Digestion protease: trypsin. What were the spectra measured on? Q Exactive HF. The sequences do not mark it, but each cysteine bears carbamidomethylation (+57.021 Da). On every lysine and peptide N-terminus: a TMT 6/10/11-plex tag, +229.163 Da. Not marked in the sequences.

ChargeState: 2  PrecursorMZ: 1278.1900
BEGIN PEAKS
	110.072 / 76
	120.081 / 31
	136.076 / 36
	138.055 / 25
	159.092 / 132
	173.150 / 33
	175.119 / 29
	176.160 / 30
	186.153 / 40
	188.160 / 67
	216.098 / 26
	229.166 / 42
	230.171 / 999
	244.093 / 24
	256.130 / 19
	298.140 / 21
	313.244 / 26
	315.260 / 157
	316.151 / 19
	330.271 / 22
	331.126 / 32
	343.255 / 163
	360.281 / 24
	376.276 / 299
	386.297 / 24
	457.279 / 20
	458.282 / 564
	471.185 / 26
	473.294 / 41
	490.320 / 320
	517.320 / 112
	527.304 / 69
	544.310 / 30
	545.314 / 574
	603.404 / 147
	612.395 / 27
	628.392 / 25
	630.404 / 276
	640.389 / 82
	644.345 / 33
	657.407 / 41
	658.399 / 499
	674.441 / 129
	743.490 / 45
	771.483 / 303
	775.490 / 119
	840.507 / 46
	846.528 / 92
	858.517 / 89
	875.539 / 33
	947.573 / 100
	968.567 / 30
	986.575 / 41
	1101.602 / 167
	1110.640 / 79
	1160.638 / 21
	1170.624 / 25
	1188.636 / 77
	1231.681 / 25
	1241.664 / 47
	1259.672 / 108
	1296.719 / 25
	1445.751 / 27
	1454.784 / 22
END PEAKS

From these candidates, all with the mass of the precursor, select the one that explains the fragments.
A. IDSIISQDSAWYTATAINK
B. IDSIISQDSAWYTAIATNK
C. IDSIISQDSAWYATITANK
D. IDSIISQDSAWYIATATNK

A, namely IDSIISQDSAWYTATAINK.

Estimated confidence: 90%
Interpreted peaks:
y1 376.276
y2 490.320
y3 603.404
y4 674.441
y5 775.490
y6 846.528
y7 947.573
y8 1110.640
y9 1296.719
y11 1454.784
b1 343.255
b2 458.282
b3 545.314
b4 658.399
b5 771.483
b6 858.517
b7 986.575
b8 1101.602
b9 1188.636
b10 1259.672
b11 1445.751
y2-NH3 473.294
b3-H2O 527.304
b4-H2O 640.389
b6-H2O 840.507
b7-H2O 968.567
b9-H2O 1170.624
b10-H2O 1241.664
a1 315.260
a3 517.320
a4 630.404
a5 743.490
a9 1160.638
a10 1231.681
internal SQ 216.098
internal QD 244.093
internal DSI-H2O 298.140
internal DSI 316.151
internal SQD 331.126
imm Y 136.076
imm W 159.092
whole tag 230.171